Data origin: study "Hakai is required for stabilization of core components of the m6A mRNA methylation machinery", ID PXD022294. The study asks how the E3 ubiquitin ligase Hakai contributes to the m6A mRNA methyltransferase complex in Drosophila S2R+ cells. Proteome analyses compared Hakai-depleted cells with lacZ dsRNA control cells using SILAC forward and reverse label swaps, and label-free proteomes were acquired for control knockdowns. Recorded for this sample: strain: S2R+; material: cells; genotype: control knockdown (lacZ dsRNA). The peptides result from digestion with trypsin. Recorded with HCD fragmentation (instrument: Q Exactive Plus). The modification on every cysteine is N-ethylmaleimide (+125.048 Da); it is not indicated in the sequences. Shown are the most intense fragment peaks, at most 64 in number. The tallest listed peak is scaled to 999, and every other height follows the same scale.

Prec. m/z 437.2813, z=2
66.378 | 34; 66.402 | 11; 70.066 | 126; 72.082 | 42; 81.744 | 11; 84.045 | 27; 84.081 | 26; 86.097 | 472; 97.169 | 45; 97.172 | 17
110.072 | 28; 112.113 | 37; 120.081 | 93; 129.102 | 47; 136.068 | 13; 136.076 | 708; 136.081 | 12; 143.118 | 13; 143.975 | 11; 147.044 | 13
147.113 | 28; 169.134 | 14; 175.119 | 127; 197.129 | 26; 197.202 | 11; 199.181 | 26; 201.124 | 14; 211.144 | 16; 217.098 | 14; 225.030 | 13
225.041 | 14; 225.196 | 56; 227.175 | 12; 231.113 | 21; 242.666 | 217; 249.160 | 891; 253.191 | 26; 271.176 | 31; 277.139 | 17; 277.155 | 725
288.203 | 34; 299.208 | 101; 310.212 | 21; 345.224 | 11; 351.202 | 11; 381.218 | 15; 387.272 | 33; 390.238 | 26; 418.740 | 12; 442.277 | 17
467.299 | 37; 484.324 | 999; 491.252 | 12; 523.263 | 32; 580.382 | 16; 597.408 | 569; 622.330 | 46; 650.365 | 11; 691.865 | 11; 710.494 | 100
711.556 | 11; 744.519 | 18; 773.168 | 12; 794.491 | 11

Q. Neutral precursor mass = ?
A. 872.548 Da, which is the difference m/z − 1.00728 multiplied by 2.

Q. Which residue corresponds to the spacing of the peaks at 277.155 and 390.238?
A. A difference of 113.083 is observed; it matches leucine or isoleucine (L/I), residue mass 113.084.

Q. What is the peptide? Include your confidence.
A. {"YLLPVIR": 0.99}

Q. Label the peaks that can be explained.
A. 70.066: immonium P, 72.082: immonium V, 86.097: immonium L/I, 136.076: immonium Y, 169.134: int. PV-CO, 175.119: y1, 197.129: int. PV, 199.181: int. LL-CO, 211.144: int. LP, 227.175: int. LL, 242.666: y4++, 249.160: a2, 271.176: y2-NH3, 277.155: b2, 288.203: y2, 299.208: y5++, 310.212: int. LPV, 387.272: y3, 390.238: b3, 467.299: y4-NH3, 484.324: y4, 580.382: y5-NH3, 597.408: y5, 710.494: y6

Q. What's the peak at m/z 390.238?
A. m/z 390.238: b3, the first 3 residues (YLL), charge 1+.

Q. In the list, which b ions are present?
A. b2 and b3.

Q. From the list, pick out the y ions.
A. y1, y2, y3, y4, y5 and y6.

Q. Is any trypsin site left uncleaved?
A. Zero.